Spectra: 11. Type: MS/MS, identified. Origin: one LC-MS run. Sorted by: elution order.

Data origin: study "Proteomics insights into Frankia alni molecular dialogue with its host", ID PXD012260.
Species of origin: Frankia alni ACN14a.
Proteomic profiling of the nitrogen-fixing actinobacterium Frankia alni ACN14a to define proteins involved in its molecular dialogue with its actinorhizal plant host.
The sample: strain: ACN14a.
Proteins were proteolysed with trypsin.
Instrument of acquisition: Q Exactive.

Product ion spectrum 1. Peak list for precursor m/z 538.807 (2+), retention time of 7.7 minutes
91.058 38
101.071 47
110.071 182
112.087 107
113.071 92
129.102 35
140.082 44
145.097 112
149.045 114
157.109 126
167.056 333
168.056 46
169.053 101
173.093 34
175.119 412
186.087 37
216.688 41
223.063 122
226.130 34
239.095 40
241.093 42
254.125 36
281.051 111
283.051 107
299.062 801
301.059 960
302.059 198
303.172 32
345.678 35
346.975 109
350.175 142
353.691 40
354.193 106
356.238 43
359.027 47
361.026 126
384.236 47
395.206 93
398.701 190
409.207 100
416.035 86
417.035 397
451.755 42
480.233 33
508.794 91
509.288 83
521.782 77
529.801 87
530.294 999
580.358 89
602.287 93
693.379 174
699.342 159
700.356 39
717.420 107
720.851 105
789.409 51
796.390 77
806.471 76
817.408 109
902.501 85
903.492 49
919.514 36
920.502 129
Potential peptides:
* RNLPVHGQR, probability 99%
Theoretical neutral mass: 1075.5999 Da | Protein match: Small ribosomal subunit protein uS13 (rpsM, Q0RRP6) | Taxon: Frankia alni
Matched peaks:
91.058 38 unassigned
101.071 47 immonium Q
110.071 182 immonium H
112.087 107 immonium R-NH3
113.071 92 unassigned
129.102 35 unassigned
140.082 44 unassigned
145.097 112 unassigned
149.045 114 unassigned
157.109 126 y1-H2O
167.056 333 unassigned
168.056 46 unassigned
169.053 101 unassigned
173.093 34 unassigned
175.119 412 y1
186.087 37 unassigned
216.688 41 unassigned
223.063 122 unassigned
226.130 34 unassigned
239.095 40 unassigned
241.093 42 unassigned
254.125 36 b2-NH3
281.051 111 unassigned
283.051 107 unassigned
299.062 801 unassigned
301.059 960 unassigned
302.059 198 unassigned
303.172 32 y2
345.678 35 unassigned
346.975 109 unassigned
350.175 142 unassigned
353.691 40 unassigned
354.193 106 unassigned
356.238 43 a3
359.027 47 unassigned
361.026 126 unassigned
384.236 47 b3
395.206 93 unassigned
398.701 190 unassigned
409.207 100 unassigned
416.035 86 unassigned
417.035 397 unassigned
451.755 42 b8²⁺
480.233 33 y4-NH3
508.794 91 unassigned
509.288 83 unassigned
521.782 77 unassigned
529.801 87 precursor-H2O²⁺
530.294 999 precursor-NH3²⁺
580.358 89 b5
602.287 93 unassigned
693.379 174 y6
699.342 159 unassigned
700.356 39 unassigned
717.420 107 b6
720.851 105 unassigned
789.409 51 unassigned
796.390 77 unassigned
806.471 76 y7
817.408 109 unassigned
902.501 85 b8
903.492 49 y8-NH3
919.514 36 unassigned
920.502 129 y8

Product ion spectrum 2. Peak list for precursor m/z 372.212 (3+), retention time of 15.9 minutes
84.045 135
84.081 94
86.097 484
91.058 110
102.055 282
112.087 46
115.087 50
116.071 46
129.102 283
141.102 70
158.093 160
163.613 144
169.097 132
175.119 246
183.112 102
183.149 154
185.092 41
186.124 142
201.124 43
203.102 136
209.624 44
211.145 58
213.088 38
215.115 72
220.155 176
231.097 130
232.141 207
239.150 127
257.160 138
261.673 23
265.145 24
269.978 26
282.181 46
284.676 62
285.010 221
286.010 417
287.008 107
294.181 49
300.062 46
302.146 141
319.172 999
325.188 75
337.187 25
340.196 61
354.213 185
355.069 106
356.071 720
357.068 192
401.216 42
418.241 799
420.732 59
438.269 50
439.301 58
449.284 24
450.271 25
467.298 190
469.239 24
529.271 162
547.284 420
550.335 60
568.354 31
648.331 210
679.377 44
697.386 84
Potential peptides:
* GKAPITEVSGR, probability 99%
Theoretical neutral mass: 1113.6142 Da | Protein match: DNA-directed RNA polymerase subunit beta' (rpoC, Q0RRS9) | Taxon: Frankia alni
Matched peaks:
84.045 135 immonium E-H2O
84.081 94 immonium K-NH3
86.097 484 immonium L/I
91.058 110 unassigned
102.055 282 immonium E
112.087 46 immonium R-NH3
115.087 50 unassigned
116.071 46 unassigned
129.102 283 unassigned
141.102 70 unassigned
158.093 160 y1-NH3
163.613 144 unassigned
169.097 132 b2-NH3
175.119 246 y1
183.112 102 unassigned
183.149 154 int. PI-CO
185.092 41 unassigned
186.124 142 b2
201.124 43 unassigned
203.102 136 int. TE-CO
209.624 44 y4²⁺
211.145 58 int. PI
213.088 38 int. TE-H2O
215.115 72 y2-NH3
220.155 176 unassigned
231.097 130 int. TE
232.141 207 y2
239.150 127 b3-H2O
257.160 138 b3
261.673 23 unassigned
265.145 24 unassigned
269.978 26 unassigned
282.181 46 int. API
284.676 62 b6²⁺
285.010 221 unassigned
286.010 417 unassigned
287.008 107 unassigned
294.181 49 unassigned
300.062 46 unassigned
302.146 141 y3-NH3
319.172 999 y3
325.188 75 unassigned
337.187 25 b4-NH3
340.196 61 b7-H2O²⁺
354.213 185 b4
355.069 106 unassigned
356.071 720 unassigned
357.068 192 unassigned
401.216 42 y4-NH3
418.241 799 y4
420.732 59 y8-H2O²⁺
438.269 50 unassigned
439.301 58 a5
449.284 24 b5-H2O
450.271 25 b5-NH3
467.298 190 b5
469.239 24 unassigned
529.271 162 y5-H2O
547.284 420 y5
550.335 60 b6-H2O
568.354 31 unassigned
648.331 210 y6
679.377 44 b7-H2O
697.386 84 b7

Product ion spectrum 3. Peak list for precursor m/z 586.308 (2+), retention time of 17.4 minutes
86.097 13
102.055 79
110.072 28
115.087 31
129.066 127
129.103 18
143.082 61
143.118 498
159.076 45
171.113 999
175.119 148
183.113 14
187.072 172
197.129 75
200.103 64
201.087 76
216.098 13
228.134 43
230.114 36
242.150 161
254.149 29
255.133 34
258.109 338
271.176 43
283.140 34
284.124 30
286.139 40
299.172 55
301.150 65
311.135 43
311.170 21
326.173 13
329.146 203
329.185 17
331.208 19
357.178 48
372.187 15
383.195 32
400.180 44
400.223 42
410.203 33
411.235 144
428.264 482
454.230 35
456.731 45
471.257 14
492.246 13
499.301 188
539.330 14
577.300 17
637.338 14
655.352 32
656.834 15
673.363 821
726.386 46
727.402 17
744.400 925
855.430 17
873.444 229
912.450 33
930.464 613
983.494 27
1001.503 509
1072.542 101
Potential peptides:
* VAAGEASSAPGVR, probability 99%
Theoretical neutral mass: 1170.5993 Da | Protein match: Phenylalanine--tRNA ligase beta subunit (pheT, Q0RFA4) | Taxon: Frankia alni
Matched peaks:
86.097 13 unassigned
102.055 79 immonium E
110.072 28 unassigned
115.087 31 int. AA-CO
129.066 127 int. AG
129.103 18 unassigned
143.082 61 int. AA
143.118 498 a2
159.076 45 int. AS
171.113 999 b2
175.119 148 y1
183.113 14 unassigned
187.072 172 int. GE
197.129 75 unassigned
200.103 64 int. AAG
201.087 76 int. EA
216.098 13 unassigned
228.134 43 unassigned
230.114 36 unassigned
242.150 161 b3
254.149 29 int. PGV
255.133 34 unassigned
258.109 338 int. AGE
271.176 43 a4
283.140 34 unassigned
284.124 30 unassigned
286.139 40 unassigned
299.172 55 b4
301.150 65 unassigned
311.135 43 unassigned
311.170 21 unassigned
326.173 13 unassigned
329.146 203 int. AAGE
329.185 17 unassigned
331.208 19 y3
357.178 48 unassigned
372.187 15 unassigned
383.195 32 unassigned
400.180 44 unassigned
400.223 42 unassigned
410.203 33 b5-H2O
411.235 144 y4-NH3
428.264 482 y4
454.230 35 unassigned
456.731 45 y10-H2O²⁺
471.257 14 unassigned
492.246 13 y11-H2O²⁺
499.301 188 y5
539.330 14 unassigned
577.300 17 precursor-H2O²⁺
637.338 14 unassigned
655.352 32 y7-H2O
656.834 15 unassigned
673.363 821 y7
726.386 46 y8-H2O
727.402 17 unassigned
744.400 925 y8
855.430 17 y9-H2O
873.444 229 y9
912.450 33 y10-H2O
930.464 613 y10
983.494 27 y11-H2O
1001.503 509 y11
1072.542 101 y12

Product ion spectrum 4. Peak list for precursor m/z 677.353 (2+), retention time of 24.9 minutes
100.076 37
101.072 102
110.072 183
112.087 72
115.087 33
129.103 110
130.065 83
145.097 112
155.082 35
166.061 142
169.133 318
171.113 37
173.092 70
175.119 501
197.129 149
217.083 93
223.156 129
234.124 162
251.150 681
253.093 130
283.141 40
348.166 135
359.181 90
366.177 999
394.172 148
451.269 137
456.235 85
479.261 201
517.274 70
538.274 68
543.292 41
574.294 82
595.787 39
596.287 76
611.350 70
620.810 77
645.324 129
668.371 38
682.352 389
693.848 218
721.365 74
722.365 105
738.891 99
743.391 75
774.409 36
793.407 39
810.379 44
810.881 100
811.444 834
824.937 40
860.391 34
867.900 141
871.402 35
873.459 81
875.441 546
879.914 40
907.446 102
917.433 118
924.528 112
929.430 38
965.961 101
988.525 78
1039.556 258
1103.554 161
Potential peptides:
* LHDIPATVAGGM[+15.9949]R, probability 90%
Theoretical neutral mass: 1352.6871 Da | Protein match: Orotidine 5'-phosphate decarboxylase (pyrF, Q0RF82) | Taxon: Frankia alni
Matched peaks:
100.076 37 unassigned
101.072 102 unassigned
110.072 183 immonium H
112.087 72 immonium R-NH3
115.087 33 unassigned
129.103 110 unassigned
130.065 83 unassigned
145.097 112 unassigned
155.082 35 unassigned
166.061 142 unassigned
169.133 318 unassigned
171.113 37 unassigned
173.092 70 unassigned
175.119 501 y1
197.129 149 unassigned
217.083 93 unassigned
223.156 129 a2
234.124 162 unassigned
251.150 681 b2
253.093 130 unassigned
283.141 40 unassigned
348.166 135 b3-H2O
359.181 90 unassigned
366.177 999 b3
394.172 148 unassigned
451.269 137 a4
456.235 85 unassigned
479.261 201 b4
517.274 70 unassigned
538.274 68 unassigned
543.292 41 unassigned
574.294 82 unassigned
595.787 39 unassigned
596.287 76 unassigned
611.350 70 unassigned
620.810 77 y12²⁺
645.324 129 unassigned
668.371 38 unassigned
682.352 389 unassigned
693.848 218 unassigned
721.365 74 unassigned
722.365 105 unassigned
738.891 99 unassigned
743.391 75 unassigned
774.409 36 unassigned
793.407 39 unassigned
810.379 44 unassigned
810.881 100 unassigned
811.444 834 y9-CH4SO
824.937 40 unassigned
860.391 34 unassigned
867.900 141 unassigned
871.402 35 unassigned
873.459 81 unassigned
875.441 546 y9
879.914 40 unassigned
907.446 102 unassigned
917.433 118 unassigned
924.528 112 y10-CH4SO
929.430 38 unassigned
965.961 101 unassigned
988.525 78 y10
1039.556 258 y11-CH4SO
1103.554 161 y11

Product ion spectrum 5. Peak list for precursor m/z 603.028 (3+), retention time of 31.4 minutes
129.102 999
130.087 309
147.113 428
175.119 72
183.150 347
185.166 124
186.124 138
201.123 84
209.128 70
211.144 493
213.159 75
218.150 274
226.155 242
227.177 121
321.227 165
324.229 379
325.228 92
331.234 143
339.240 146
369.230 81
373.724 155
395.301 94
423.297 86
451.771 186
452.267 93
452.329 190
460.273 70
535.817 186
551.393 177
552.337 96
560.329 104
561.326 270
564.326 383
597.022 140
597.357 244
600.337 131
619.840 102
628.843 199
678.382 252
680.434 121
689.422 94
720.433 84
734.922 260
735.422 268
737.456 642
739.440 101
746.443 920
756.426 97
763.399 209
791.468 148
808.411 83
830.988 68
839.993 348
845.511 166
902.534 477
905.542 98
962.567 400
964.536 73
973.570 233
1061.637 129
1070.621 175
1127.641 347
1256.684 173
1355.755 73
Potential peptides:
* KPLLVEGPAGVGKTELAK, probability 99%
Theoretical neutral mass: 1806.0615 Da | Protein match: AAA+ ATPase domain-containing protein (FRAAL1932, Q0RPF1) | Taxon: Frankia alni
Matched peaks:
129.102 999 y1-H2O
130.087 309 y1-NH3
147.113 428 y1
175.119 72 unassigned
183.150 347 int. PL-CO
185.166 124 int. LV-CO
186.124 138 int. GK
201.123 84 y2-NH3
209.128 70 b2-NH3
211.144 493 int. PL
213.159 75 int. LV
218.150 274 y2
226.155 242 b2
227.177 121 int. LL
321.227 165 b3-H2O
324.229 379 int. PLL
325.228 92 unassigned
331.234 143 y3
339.240 146 b3
369.230 81 b7²⁺
373.724 155 y7²⁺
395.301 94 unassigned
423.297 86 int. PLLV
451.771 186 y9²⁺
452.267 93 unassigned
452.329 190 b4
460.273 70 y4
535.817 186 y11²⁺
551.393 177 b5
552.337 96 int. PLLVE
560.329 104 y17³⁺
561.326 270 y5
564.326 383 y12²⁺
597.022 140 precursor-H2O³⁺
597.357 244 precursor-NH3³⁺
600.337 131 unassigned
619.840 102 y13-H2O²⁺
628.843 199 y13²⁺
678.382 252 y14²⁺
680.434 121 b6
689.422 94 y6
720.433 84 b7-NH3
734.922 260 y15²⁺
735.422 268 y15²⁺ isotope
737.456 642 b7
739.440 101 unassigned
746.443 920 y7
756.426 97 unassigned
763.399 209 unassigned
791.468 148 y16²⁺
808.411 83 unassigned
830.988 68 b17²⁺
839.993 348 y17²⁺
845.511 166 y8
902.534 477 y9
905.542 98 b9
962.567 400 b10
964.536 73 unassigned
973.570 233 y10
1061.637 129 b11
1070.621 175 y11
1127.641 347 y12
1256.684 173 y13
1355.755 73 y14

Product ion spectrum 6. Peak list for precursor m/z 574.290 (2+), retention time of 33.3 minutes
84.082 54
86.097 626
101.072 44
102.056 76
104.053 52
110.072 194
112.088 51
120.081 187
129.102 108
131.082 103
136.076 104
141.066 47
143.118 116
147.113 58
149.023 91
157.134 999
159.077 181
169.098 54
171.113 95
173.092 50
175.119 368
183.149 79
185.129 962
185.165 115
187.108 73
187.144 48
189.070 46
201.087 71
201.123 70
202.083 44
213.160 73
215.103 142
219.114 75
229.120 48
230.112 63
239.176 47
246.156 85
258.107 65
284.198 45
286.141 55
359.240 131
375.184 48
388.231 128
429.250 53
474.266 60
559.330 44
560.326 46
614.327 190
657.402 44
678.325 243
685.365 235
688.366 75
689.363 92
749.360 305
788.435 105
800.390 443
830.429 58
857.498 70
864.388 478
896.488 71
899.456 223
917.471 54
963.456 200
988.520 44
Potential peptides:
* ALVDAGM[+15.9949]DIAR, probability 99%
Theoretical neutral mass: 1146.5703 Da | Protein match: Pyruvate kinase (pykA, Q0RH54) | Taxon: Frankia alni
Matched peaks:
84.082 54 unassigned
86.097 626 immonium L/I
101.072 44 unassigned
102.056 76 unassigned
104.053 52 immonium M
110.072 194 unassigned
112.088 51 immonium R-NH3
120.081 187 unassigned
129.102 108 unassigned
131.082 103 unassigned
136.076 104 unassigned
141.066 47 unassigned
143.118 116 unassigned
147.113 58 unassigned
149.023 91 unassigned
157.134 999 a2
159.077 181 unassigned
169.098 54 unassigned
171.113 95 unassigned
173.092 50 unassigned
175.119 368 y1
183.149 79 unassigned
185.129 962 b2
185.165 115 int. LV-CO
187.108 73 int. VD-CO
187.144 48 unassigned
189.070 46 unassigned
201.087 71 unassigned
201.123 70 int. DI-CO
202.083 44 unassigned
213.160 73 int. LV
215.103 142 int. VD
219.114 75 unassigned
229.120 48 int. DI
230.112 63 unassigned
239.176 47 unassigned
246.156 85 y2
258.107 65 unassigned
284.198 45 b3
286.141 55 int. VDA
359.240 131 y3
375.184 48 y7²⁺
388.231 128 unassigned
429.250 53 unassigned
474.266 60 y4
559.330 44 unassigned
560.326 46 unassigned
614.327 190 y6-CH4SO
657.402 44 unassigned
678.325 243 y6
685.365 235 y7-CH4SO
688.366 75 unassigned
689.363 92 unassigned
749.360 305 y7
788.435 105 unassigned
800.390 443 y8-CH4SO
830.429 58 unassigned
857.498 70 unassigned
864.388 478 y8
896.488 71 unassigned
899.456 223 y9-CH4SO
917.471 54 unassigned
963.456 200 y9
988.520 44 unassigned

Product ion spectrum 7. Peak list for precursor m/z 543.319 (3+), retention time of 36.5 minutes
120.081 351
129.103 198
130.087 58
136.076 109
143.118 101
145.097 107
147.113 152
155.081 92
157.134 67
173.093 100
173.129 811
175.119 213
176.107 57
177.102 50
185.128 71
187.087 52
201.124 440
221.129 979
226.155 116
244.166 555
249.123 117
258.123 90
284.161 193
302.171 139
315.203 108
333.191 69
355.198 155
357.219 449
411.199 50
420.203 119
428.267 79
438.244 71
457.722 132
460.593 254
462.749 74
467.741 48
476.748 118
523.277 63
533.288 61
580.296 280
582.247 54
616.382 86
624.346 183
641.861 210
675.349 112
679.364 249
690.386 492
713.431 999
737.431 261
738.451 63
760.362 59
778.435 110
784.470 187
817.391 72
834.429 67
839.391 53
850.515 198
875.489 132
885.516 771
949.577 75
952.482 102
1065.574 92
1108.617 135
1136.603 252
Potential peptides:
* RVPEAALLVVGGGPHR, probability 90%
Theoretical neutral mass: 1626.9318 Da | Protein match: Glycosyl transferase (FRAAL5099, Q0RFK4) | Taxon: Frankia alni
Matched peaks:
120.081 351 b2-NH3²⁺
129.103 198 unassigned
130.087 58 unassigned
136.076 109 unassigned
143.118 101 unassigned
145.097 107 unassigned
147.113 152 unassigned
155.081 92 unassigned
157.134 67 unassigned
173.093 100 unassigned
173.129 811 unassigned
175.119 213 y1
176.107 57 unassigned
177.102 50 unassigned
185.128 71 unassigned
187.087 52 unassigned
201.124 440 unassigned
221.129 979 unassigned
226.155 116 unassigned
244.166 555 unassigned
249.123 117 unassigned
258.123 90 unassigned
284.161 193 unassigned
302.171 139 unassigned
315.203 108 unassigned
333.191 69 unassigned
355.198 155 unassigned
357.219 449 unassigned
411.199 50 unassigned
420.203 119 unassigned
428.267 79 unassigned
438.244 71 unassigned
457.722 132 unassigned
460.593 254 unassigned
462.749 74 unassigned
467.741 48 unassigned
476.748 118 unassigned
523.277 63 y5
533.288 61 unassigned
580.296 280 y6
582.247 54 unassigned
616.382 86 unassigned
624.346 183 b6
641.861 210 unassigned
675.349 112 unassigned
679.364 249 y7
690.386 492 unassigned
713.431 999 unassigned
737.431 261 b7
738.451 63 unassigned
760.362 59 unassigned
778.435 110 y8
784.470 187 unassigned
817.391 72 unassigned
834.429 67 unassigned
839.391 53 unassigned
850.515 198 b8
875.489 132 unassigned
885.516 771 unassigned
949.577 75 b9
952.482 102 unassigned
1065.574 92 unassigned
1108.617 135 unassigned
1136.603 252 unassigned

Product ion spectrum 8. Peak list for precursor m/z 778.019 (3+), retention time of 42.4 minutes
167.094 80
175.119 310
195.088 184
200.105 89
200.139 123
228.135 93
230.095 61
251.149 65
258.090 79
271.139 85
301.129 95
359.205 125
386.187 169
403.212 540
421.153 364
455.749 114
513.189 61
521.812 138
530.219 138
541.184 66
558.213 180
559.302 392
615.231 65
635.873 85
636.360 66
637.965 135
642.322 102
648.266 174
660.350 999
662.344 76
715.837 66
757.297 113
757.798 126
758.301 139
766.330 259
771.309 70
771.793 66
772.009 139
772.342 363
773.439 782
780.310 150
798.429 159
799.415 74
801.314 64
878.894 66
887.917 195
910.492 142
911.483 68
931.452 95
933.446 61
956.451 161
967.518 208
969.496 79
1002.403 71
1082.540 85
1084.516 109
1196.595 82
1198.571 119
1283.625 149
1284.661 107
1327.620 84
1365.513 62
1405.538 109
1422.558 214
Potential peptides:
* C[+57.0215]PYHGWTFSNDGHLTGVPMR, probability 99%
Theoretical neutral mass: 2331.0313 Da | Protein match: Dioxygenase hydroxylase component alpha subunit (FRAAL3402, Q0RKB2) | Taxon: Frankia alni
Matched peaks:
167.094 80 int. HG-CO
175.119 310 y1
195.088 184 int. HG
200.105 89 unassigned
200.139 123 unassigned
228.135 93 unassigned
230.095 61 a2
251.149 65 int. HL
258.090 79 b2
271.139 85 unassigned
301.129 95 int. YH
359.205 125 unassigned
386.187 169 y3-NH3
403.212 540 y3
421.153 364 b3
455.749 114 y8²⁺
513.189 61 unassigned
521.812 138 unassigned
530.219 138 a4
541.184 66 unassigned
558.213 180 b4
559.302 392 y5
615.231 65 b5
635.873 85 unassigned
636.360 66 unassigned
637.965 135 y17³⁺
642.322 102 unassigned
648.266 174 unassigned
660.350 999 y6
662.344 76 unassigned
715.837 66 unassigned
757.297 113 unassigned
757.798 126 unassigned
758.301 139 unassigned
766.330 259 unassigned
771.309 70 b13-H2O²⁺
771.793 66 b13-NH3²⁺
772.009 139 precursor-H2O³⁺
772.342 363 precursor-NH3³⁺
773.439 782 y7
780.310 150 b13²⁺
798.429 159 unassigned
799.415 74 unassigned
801.314 64 b6
878.894 66 unassigned
887.917 195 y16²⁺
910.492 142 y8
911.483 68 unassigned
931.452 95 unassigned
933.446 61 unassigned
956.451 161 y17²⁺
967.518 208 y9
969.496 79 unassigned
1002.403 71 unassigned
1082.540 85 y10
1084.516 109 unassigned
1196.595 82 y11
1198.571 119 unassigned
1283.625 149 y12
1284.661 107 unassigned
1327.620 84 unassigned
1365.513 62 unassigned
1405.538 109 b12-NH3
1422.558 214 b12

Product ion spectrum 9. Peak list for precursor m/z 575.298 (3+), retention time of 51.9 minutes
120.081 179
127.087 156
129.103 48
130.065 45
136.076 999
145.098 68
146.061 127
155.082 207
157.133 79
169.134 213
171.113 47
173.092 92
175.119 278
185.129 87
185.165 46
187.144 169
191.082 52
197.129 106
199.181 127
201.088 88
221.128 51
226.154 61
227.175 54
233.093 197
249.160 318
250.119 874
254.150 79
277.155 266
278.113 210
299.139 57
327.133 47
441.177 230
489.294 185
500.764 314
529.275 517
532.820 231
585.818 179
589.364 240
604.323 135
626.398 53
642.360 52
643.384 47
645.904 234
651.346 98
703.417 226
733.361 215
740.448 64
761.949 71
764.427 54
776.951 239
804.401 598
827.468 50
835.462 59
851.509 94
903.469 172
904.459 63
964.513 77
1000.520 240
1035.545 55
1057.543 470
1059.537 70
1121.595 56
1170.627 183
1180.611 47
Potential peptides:
* NYYLLGPVAEDWKR, probability 99%
Theoretical neutral mass: 1722.8730 Da | Protein match: SnoaL-like domain-containing protein (FRAAL3378, Q0RKD6) | Taxon: Frankia alni
Matched peaks:
120.081 179 unassigned
127.087 156 int. GP-CO
129.103 48 unassigned
130.065 45 unassigned
136.076 999 immonium Y
145.098 68 unassigned
146.061 127 unassigned
155.082 207 int. GP
157.133 79 unassigned
169.134 213 int. PV-CO
171.113 47 int. LG
173.092 92 int. AE-CO
175.119 278 y1
185.129 87 unassigned
185.165 46 unassigned
187.144 169 unassigned
191.082 52 unassigned
197.129 106 int. PV
199.181 127 int. LL-CO
201.088 88 int. AE
221.128 51 unassigned
226.154 61 unassigned
227.175 54 int. LL
233.093 197 unassigned
249.160 318 int. YL-CO
250.119 874 a2
254.150 79 int. GPV
277.155 266 int. YL
278.113 210 b2
299.139 57 int. YY-CO
327.133 47 int. YY
441.177 230 b3
489.294 185 y3
500.764 314 y8²⁺
529.275 517 y9²⁺
532.820 231 unassigned
585.818 179 y10²⁺
589.364 240 unassigned
604.323 135 y4
626.398 53 unassigned
642.360 52 y11²⁺
643.384 47 unassigned
645.904 234 unassigned
651.346 98 unassigned
703.417 226 unassigned
733.361 215 y5
740.448 64 unassigned
761.949 71 unassigned
764.427 54 unassigned
776.951 239 unassigned
804.401 598 y6
827.468 50 unassigned
835.462 59 unassigned
851.509 94 unassigned
903.469 172 y7
904.459 63 unassigned
964.513 77 unassigned
1000.520 240 y8
1035.545 55 unassigned
1057.543 470 y9
1059.537 70 unassigned
1121.595 56 unassigned
1170.627 183 y10
1180.611 47 unassigned

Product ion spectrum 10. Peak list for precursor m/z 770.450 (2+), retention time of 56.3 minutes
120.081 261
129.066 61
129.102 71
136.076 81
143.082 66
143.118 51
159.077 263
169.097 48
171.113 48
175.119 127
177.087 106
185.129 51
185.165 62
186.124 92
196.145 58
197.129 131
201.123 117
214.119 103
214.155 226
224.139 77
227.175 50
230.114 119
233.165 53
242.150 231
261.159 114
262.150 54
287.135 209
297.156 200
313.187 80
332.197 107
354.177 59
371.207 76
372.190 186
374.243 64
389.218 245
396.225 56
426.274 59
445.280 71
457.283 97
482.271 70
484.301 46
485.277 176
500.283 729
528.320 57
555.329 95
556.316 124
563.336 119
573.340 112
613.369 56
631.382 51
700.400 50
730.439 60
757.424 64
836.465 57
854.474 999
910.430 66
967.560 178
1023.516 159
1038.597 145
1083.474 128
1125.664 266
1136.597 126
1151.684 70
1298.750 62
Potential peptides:
* QLFLALPGSLPGAGAK, probability 99%
Theoretical neutral mass: 1538.8821 Da | Protein match: Glutamate synthase, large subunit (gltB, Q0RFY3) | Taxon: Frankia alni
Matched peaks:
120.081 261 immonium F
129.066 61 int. GA
129.102 71 y1-H2O
136.076 81 unassigned
143.082 66 unassigned
143.118 51 unassigned
159.077 263 unassigned
169.097 48 unassigned
171.113 48 unassigned
175.119 127 unassigned
177.087 106 unassigned
185.129 51 int. LA
185.165 62 unassigned
186.124 92 unassigned
196.145 58 unassigned
197.129 131 unassigned
201.123 117 y2-NH3
214.119 103 unassigned
214.155 226 a2
224.139 77 b2-H2O
227.175 50 unassigned
230.114 119 unassigned
233.165 53 int. LF-CO
242.150 231 b2
261.159 114 int. LF
262.150 54 unassigned
287.135 209 unassigned
297.156 200 unassigned
313.187 80 unassigned
332.197 107 int. FLA
354.177 59 int. PGAGA
371.207 76 b3-H2O
372.190 186 b3-NH3
374.243 64 int. LFL
389.218 245 b3
396.225 56 unassigned
426.274 59 unassigned
445.280 71 int. LFLA
457.283 97 unassigned
482.271 70 unassigned
484.301 46 unassigned
485.277 176 b4-NH3
500.283 729 y6
528.320 57 unassigned
555.329 95 b5-H2O
556.316 124 b5-NH3
563.336 119 unassigned
573.340 112 b5
613.369 56 y7
631.382 51 unassigned
700.400 50 y8
730.439 60 unassigned
757.424 64 y9
836.465 57 y10-H2O
854.474 999 y10
910.430 66 unassigned
967.560 178 y11
1023.516 159 unassigned
1038.597 145 y12
1083.474 128 unassigned
1125.664 266 unassigned
1136.597 126 unassigned
1151.684 70 y13
1298.750 62 y14

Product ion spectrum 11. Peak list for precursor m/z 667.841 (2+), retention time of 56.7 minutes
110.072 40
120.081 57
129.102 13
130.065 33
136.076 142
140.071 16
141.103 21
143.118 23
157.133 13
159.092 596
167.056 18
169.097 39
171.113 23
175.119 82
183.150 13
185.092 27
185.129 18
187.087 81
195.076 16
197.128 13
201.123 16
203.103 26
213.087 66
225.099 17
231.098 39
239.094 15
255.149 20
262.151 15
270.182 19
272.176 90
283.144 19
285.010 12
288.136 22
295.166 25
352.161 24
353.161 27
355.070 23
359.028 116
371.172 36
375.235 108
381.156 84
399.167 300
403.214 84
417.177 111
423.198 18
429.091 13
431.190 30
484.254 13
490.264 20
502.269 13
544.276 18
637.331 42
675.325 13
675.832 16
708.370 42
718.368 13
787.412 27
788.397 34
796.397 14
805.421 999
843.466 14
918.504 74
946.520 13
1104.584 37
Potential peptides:
* ETWIPAFDLSR, probability 99%
Theoretical neutral mass: 1333.6667 Da | Protein match: Restriction endonuclease type IV Mrr domain-containing protein (FRAAL3325, Q0RKI9) | Taxon: Frankia alni
Matched peaks:
110.072 40 unassigned
120.081 57 immonium F
129.102 13 unassigned
130.065 33 unassigned
136.076 142 unassigned
140.071 16 unassigned
141.103 21 int. PA-CO
143.118 23 unassigned
157.133 13 unassigned
159.092 596 immonium W
167.056 18 unassigned
169.097 39 int. PA
171.113 23 unassigned
175.119 82 y1
183.150 13 unassigned
185.092 27 unassigned
185.129 18 unassigned
187.087 81 unassigned
195.076 16 unassigned
197.128 13 unassigned
201.123 16 int. LS
203.103 26 a2
213.087 66 b2-H2O
225.099 17 unassigned
231.098 39 b2
239.094 15 unassigned
255.149 20 unassigned
262.151 15 y2
270.182 19 unassigned
272.176 90 unassigned
283.144 19 unassigned
285.010 12 unassigned
288.136 22 int. TW
295.166 25 unassigned
352.161 24 unassigned
353.161 27 unassigned
355.070 23 unassigned
359.028 116 unassigned
371.172 36 unassigned
375.235 108 y3
381.156 84 unassigned
399.167 300 b3-H2O
403.214 84 y7²⁺
417.177 111 b3
423.198 18 unassigned
429.091 13 unassigned
431.190 30 int. PAFD
484.254 13 unassigned
490.264 20 y4
502.269 13 unassigned
544.276 18 int. PAFDL
637.331 42 y5
675.325 13 unassigned
675.832 16 unassigned
708.370 42 y6
718.368 13 unassigned
787.412 27 y7-H2O
788.397 34 y7-NH3
796.397 14 unassigned
805.421 999 y7
843.466 14 unassigned
918.504 74 y8
946.520 13 unassigned
1104.584 37 y9